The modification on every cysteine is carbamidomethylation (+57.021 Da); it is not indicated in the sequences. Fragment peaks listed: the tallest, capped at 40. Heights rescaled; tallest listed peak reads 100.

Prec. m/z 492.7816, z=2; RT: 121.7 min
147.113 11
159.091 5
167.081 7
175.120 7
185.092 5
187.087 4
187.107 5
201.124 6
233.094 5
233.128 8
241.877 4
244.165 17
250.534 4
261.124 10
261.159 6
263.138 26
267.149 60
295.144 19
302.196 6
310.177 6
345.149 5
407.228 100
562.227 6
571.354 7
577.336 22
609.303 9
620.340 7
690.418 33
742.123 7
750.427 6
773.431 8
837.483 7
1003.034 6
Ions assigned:
- 147.113: y1
- 310.177: y2
- 407.228: y3
- 577.336: y5
- 690.418: y6
- 837.483: y7
- 295.144: b2
- 267.149: a2
- 233.128: internal PY-CO
- 261.124: internal PY
- 261.159: internal FI
Peptide candidates:
- FFIGLPYK - 99%
Elemental formula: C52H73N9O10 | Theoretical neutral mass: 983.5480 Da | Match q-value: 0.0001 | Species: Bdellovibrio bacteriovorus | Neutral mass: 983.549 Da | Order not shown by the fragments: G4-L5

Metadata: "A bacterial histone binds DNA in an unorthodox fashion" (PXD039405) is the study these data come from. Sample conditions: organism: Bdellovibrio bacteriovorus; material: cells; extract: whole cell extract; method: Q Exactive, HCD, 120 min gradient. Protein cleavage by trypsin. The method of fragmentation was HCD.